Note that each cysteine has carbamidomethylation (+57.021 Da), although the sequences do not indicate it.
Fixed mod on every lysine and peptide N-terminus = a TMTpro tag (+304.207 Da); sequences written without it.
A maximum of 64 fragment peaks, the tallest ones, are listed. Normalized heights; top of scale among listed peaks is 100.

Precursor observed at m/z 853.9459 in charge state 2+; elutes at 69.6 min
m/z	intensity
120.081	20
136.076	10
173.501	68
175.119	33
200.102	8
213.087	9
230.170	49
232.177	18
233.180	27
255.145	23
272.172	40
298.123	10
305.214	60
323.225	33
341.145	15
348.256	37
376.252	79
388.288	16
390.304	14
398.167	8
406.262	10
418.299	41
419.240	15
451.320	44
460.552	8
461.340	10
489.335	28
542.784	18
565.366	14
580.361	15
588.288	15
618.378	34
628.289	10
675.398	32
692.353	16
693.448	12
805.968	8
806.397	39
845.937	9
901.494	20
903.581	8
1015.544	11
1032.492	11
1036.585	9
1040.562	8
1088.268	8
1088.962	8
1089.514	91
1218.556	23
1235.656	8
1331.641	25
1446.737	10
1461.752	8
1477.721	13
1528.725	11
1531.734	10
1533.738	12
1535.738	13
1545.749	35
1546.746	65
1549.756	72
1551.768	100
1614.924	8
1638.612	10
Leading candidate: ALEGPENCLFPR
Estimated confidence: very strong
Alternatives: none close
Formula: C69[13C]7H120N18[15N]2O22S
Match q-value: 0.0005
Protein: Neurobeachin (Nbea, A0A8I6AP41)
Protein's organism: Rattus norvegicus
Neutral mass: 1705.877 Da
Interpreted peaks:
120.081	20	immonium F
136.076	10	unknown
173.501	68	unknown
175.119	33	y1
200.102	8	unknown
213.087	9	unknown
230.170	49	unknown
232.177	18	unknown
233.180	27	unknown
255.145	23	y2-NH3
272.172	40	y2
298.123	10	unknown
305.214	60	whole tag
323.225	33	unknown
341.145	15	PEN internal
348.256	37	a1
376.252	79	b1
388.288	16	unknown
390.304	14	unknown
398.167	8	GPEN internal
406.262	10	unknown
418.299	41	unknown
419.240	15	y3
451.320	44	unknown
460.552	8	unknown
461.340	10	a2
489.335	28	b2
542.784	18	unknown
565.366	14	unknown
580.361	15	unknown
588.288	15	unknown
618.378	34	b3
628.289	10	unknown
675.398	32	b4
692.353	16	y5
693.448	12	unknown
805.968	8	unknown
806.397	39	y6
845.937	9	unknown
901.494	20	b6
903.581	8	unknown
1015.544	11	b7
1032.492	11	y8
1036.585	9	unknown
1040.562	8	unknown
1088.268	8	unknown
1088.962	8	unknown
1089.514	91	y9
1218.556	23	y10
1235.656	8	unknown
1331.641	25	y11
1446.737	10	unknown
1461.752	8	unknown
1477.721	13	unknown
1528.725	11	unknown
1531.734	10	unknown
1533.738	12	unknown
1535.738	13	unknown
1545.749	35	unknown
1546.746	65	unknown
1549.756	72	unknown
1551.768	100	unknown
1614.924	8	unknown
1638.612	10	unknown

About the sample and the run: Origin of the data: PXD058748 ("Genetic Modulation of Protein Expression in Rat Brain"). The analysed material came from Rattus norvegicus. Sample conditions: material: whole brain. Digestion protease: trypsin. Setup: Orbitrap Fusion, HCD.